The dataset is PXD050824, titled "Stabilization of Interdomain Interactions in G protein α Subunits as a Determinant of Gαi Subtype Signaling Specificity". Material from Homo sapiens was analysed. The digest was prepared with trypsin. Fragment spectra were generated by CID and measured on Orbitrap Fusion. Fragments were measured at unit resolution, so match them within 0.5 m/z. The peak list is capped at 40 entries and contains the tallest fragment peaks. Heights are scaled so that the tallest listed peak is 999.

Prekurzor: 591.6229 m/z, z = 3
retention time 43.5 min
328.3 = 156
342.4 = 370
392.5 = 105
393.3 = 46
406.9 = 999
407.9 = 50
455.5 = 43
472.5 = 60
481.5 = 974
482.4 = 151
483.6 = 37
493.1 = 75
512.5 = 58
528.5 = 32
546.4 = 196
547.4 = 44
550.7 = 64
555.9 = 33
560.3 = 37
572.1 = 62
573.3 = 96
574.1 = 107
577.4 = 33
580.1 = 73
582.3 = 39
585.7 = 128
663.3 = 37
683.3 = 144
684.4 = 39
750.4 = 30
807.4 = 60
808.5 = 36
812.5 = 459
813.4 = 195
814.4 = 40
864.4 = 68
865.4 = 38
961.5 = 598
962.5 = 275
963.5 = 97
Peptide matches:
1. [TMT6plex]-TASGHEPGGSAVC[Carbamidomethyl]ASR 0.99
Modified residues: a TMT 6/10/11-plex tag on the N-terminus and carbamidomethylation on C13
Theoretical neutral mass: 1771.8474 Da
Matched intensity: 79%
Bond coverage: 8 of 15
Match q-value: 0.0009
Protein: Pleckstrin homology domain-containing family N member 1 (PLEKHN1, Q494U1)
Position in protein: 212-227
Species: Homo sapiens
Measured neutral mass: 1771.847 Da
Order taken from the database: T1-G4, A11-V12, C13-R16
Matched peaks: y4 (493.1), y6 (663.3), y7 (750.4), y8 (807.4), y9 (864.4), y10 (961.5), y10^2 (481.5), b4 (546.4), b5 (683.3), b5^2 (342.4), b6 (812.5), b6^2 (406.9), b9^2 (512.5), b10^2 (555.9), b11-H2O^2 (582.3), parent-H2O^3 (585.7), b4 iso1 (547.4), b5 iso1 (684.4), y8 iso1 (808.5), b6 iso1 (813.4), y9 iso1 (865.4), y10 iso1 (962.5)